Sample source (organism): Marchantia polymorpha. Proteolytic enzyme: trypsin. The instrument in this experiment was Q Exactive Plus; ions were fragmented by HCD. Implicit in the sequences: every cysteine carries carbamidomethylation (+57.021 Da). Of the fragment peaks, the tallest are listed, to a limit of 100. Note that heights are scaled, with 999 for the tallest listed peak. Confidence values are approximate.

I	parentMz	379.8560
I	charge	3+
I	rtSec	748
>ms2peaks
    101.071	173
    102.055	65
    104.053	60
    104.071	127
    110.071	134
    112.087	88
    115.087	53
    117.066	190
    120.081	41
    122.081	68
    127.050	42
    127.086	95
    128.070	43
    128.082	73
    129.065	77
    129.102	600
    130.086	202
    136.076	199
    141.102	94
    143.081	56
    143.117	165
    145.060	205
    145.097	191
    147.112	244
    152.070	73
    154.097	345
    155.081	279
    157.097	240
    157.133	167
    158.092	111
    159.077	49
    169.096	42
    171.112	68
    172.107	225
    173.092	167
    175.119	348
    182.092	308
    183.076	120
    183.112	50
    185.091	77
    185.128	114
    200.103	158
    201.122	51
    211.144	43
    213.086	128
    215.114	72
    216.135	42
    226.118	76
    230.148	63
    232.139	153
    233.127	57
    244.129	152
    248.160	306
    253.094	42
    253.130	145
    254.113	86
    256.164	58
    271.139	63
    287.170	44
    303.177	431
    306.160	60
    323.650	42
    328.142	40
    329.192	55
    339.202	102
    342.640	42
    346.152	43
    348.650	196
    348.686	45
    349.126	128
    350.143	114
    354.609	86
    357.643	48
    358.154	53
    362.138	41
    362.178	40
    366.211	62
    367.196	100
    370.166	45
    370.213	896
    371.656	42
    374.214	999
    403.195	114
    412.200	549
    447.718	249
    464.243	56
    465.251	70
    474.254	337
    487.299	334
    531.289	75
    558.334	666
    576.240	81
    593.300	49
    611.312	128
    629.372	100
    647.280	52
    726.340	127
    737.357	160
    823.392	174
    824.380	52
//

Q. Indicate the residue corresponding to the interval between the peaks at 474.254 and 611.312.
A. The gap equals 137.058 and corresponds to histidine (H), which has a residue mass of 137.059.

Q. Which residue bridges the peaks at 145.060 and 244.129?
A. Between the peaks lies a gap of 99.069, matching valine (V), for which the residue mass is 99.068.

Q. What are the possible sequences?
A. {"SGVAPDHPETK": 0.99}

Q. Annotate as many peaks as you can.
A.
y1 147.112
y2 248.160
y4 474.254
y5 611.312
y5 2+ 306.160
y6 726.340
y7 823.392
y7 2+ 412.200
y8 2+ 447.718
b2 145.060
b3 244.129
y1-H2O 129.102
y1-NH3 130.086
y2-H2O 230.148
y5-H2O 593.300
y7-H2O 2+ 403.195
b2-H2O 127.050
b3-H2O 226.118
b7-H2O 2+ 323.650
a2 117.066
a3 216.135
internal PDH 350.143
internal PDHPE 576.240
E immonium 102.055
H immonium 110.071
Likely interfering peptide: QAALAAGR (2+), giving y1 175.119, b2 200.103, y2 232.139, b3 271.139, y3 303.177, y4 374.214, y5 487.299, y6 558.334, y7 629.372